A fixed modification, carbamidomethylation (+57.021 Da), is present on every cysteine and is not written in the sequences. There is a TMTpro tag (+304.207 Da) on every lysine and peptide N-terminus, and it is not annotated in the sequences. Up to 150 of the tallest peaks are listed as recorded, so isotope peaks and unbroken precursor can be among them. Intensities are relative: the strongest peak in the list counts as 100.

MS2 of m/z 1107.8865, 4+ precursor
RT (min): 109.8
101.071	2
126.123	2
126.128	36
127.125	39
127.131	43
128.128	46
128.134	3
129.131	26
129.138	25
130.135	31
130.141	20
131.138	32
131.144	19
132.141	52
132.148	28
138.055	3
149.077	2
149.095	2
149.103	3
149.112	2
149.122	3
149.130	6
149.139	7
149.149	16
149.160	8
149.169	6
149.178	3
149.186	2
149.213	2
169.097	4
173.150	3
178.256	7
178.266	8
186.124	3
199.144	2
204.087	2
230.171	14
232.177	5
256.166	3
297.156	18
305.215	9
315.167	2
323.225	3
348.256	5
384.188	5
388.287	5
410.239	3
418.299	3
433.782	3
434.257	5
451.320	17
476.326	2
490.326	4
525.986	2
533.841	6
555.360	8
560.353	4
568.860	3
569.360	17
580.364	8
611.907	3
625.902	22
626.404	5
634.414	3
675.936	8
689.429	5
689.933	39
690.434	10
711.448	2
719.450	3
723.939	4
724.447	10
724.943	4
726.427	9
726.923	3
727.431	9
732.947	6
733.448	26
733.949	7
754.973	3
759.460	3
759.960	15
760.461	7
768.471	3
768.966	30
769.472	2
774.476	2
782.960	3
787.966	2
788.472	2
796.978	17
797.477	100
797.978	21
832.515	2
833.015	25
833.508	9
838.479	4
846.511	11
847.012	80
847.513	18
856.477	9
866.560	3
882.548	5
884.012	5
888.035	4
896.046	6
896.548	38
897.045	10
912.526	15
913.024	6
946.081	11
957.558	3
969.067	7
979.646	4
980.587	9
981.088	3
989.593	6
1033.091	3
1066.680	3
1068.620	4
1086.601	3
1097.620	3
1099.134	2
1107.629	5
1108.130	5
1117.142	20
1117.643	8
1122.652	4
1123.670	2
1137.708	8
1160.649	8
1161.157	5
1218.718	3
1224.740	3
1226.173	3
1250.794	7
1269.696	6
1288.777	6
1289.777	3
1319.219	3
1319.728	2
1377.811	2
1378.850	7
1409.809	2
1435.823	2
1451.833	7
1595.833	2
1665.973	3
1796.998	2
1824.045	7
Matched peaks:
* 101.071 = immonium Q
* 126.123 = reporter
* 126.128 = reporter
* 127.125 = reporter
* 127.131 = reporter
* 128.128 = reporter
* 128.134 = reporter
* 129.131 = reporter
* 129.138 = reporter
* 130.135 = reporter
* 130.141 = reporter
* 131.138 = reporter
* 131.144 = reporter
* 132.141 = reporter
* 132.148 = reporter
* 169.097 = internal PA
* 199.144 = internal VV
* 256.166 = internal GVV
* 297.156 = internal PAQ
* 305.215 = intact tag
* 315.167 = internal SAGV
* 384.188 = internal SPAQ
* 410.239 = internal PAQL
* 433.782 = b2++
* 434.257 = b1+
* 451.320 = y1+
* 490.326 = b3++
* 533.841 = b4++
* 560.353 = b5-H2O++
* 569.360 = b5++
* 580.364 = y2+
* 625.902 = b6++
* 626.404 = b6++ isotope
* 689.933 = b7++
* 690.434 = b7++ isotope
* 724.447 = b8-H2O++
* 724.943 = b8-H2O++ isotope
* 726.427 = y6++
* 726.923 = y6++ isotope
* 727.431 = y3+
* 733.448 = b8++
* 733.949 = b8++ isotope
* 759.960 = b9-H2O++
* 760.461 = b9-H2O++ isotope
* 768.966 = b9++
* 769.472 = b9++ isotope
* 782.960 = y7++
* 788.472 = b10-H2O++
* 797.477 = b10++
* 797.978 = b10++ isotope
* 847.012 = b11++
* 847.513 = b11++ isotope
* 856.477 = y4+
* 866.560 = b2+
* 884.012 = y9++
* 888.035 = b12-NH3++
* 896.548 = b12++
* 897.045 = b12++ isotope
* 912.526 = y10++
* 913.024 = y10++ isotope
* 946.081 = b13++
* 969.067 = y11++
* 979.646 = b3+
* 980.587 = b14-H2O++
* 981.088 = b14-H2O++ isotope
* 989.593 = b14++
* 1033.091 = y12++
* 1066.680 = b4+
* 1068.620 = y13++
* 1117.142 = y14++
* 1117.643 = y14++ isotope
* 1137.708 = b5+
* 1160.649 = y15++
* 1161.157 = y15++ isotope
* 1226.173 = y16++
* 1250.794 = b6+
* 1269.696 = y17++
* 1288.777 = y5+
* 1289.777 = y5+ isotope
* 1319.219 = y18++
* 1319.728 = y18++ isotope
* 1378.850 = b7+
* 1451.833 = y6+
* 1665.973 = y8+
* 1824.045 = y10+
Likeliest peptide: EKISALQSAGVVVSMSPAQLGTTIYKEFEK
Reliability: almost certain, 99%
Other contenders: none found
Modified residues: only the fixed ones
Theoretical neutral mass: 4427.5132 Da
Intensity explained: 79%
Bonds covered: 29 of 29
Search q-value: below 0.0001
Source protein: Succinate--CoA ligase [ADP/GDP-forming] subunit alpha, mitochondrial (Suclg1, Q9WUM5)
Location: 313-342
Organism: Mus musculus
Stretches of unproven order: none

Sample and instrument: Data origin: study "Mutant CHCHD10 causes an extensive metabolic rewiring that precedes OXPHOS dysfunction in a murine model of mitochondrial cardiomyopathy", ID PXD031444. The biological source of the sample is Mus musculus. Sample conditions: material: heart. Enzyme: trypsin. Run on Orbitrap Fusion Lumos, fragmented with HCD.